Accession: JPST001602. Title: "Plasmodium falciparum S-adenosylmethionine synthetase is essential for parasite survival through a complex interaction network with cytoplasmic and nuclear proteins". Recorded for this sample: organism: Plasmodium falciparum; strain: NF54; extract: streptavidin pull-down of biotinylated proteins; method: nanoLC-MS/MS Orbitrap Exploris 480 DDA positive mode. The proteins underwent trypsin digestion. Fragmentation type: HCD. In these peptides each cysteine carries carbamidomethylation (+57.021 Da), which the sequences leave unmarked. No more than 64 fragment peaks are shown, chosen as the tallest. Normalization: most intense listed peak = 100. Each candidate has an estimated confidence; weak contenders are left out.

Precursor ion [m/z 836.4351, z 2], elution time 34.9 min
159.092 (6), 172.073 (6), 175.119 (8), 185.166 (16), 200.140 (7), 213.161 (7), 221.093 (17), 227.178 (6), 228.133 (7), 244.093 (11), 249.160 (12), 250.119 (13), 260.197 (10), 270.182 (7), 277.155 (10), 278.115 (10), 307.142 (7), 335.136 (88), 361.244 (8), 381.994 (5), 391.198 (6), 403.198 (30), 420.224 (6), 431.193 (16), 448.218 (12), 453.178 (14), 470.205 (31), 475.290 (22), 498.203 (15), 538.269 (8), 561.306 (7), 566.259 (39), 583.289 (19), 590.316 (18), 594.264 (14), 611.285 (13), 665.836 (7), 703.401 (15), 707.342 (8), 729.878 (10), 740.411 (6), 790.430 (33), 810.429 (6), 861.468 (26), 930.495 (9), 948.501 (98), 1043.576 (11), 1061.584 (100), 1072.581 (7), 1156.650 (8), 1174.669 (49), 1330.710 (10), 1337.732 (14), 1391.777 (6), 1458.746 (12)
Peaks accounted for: 1061.584 [y10] | 948.501 [y9] | 335.136 [b3] | 1174.669 [y11] | 790.430 [y7] | 470.205 [a4] | 861.468 [y8] | 475.290 [y4] | 583.289 [a5] | 590.316 [y5] | 221.093 [b2] | 498.203 [b4] | 703.401 [y6] | 1337.732 [y12] | 611.285 [b5] | 250.119 [internal NY-CO] | 249.160 [internal YL-CO] | 448.218 [internal GNYL] | 1043.576 [y10-H2O] | 277.155 [internal YL] | 260.197 [y2] | 278.115 [internal NY] | 930.495 [y9-H2O] | 707.342 [b6-NH3] | 361.244 [y3] | 1156.650 [y11-H2O] | 307.142 [a3] | 391.198 [internal NYL] | 172.073 [internal GN] | 227.178 [internal LL]
Potential peptides:
1. YGNYLLSASLDNTLK (confident)
Explained intensity: 72%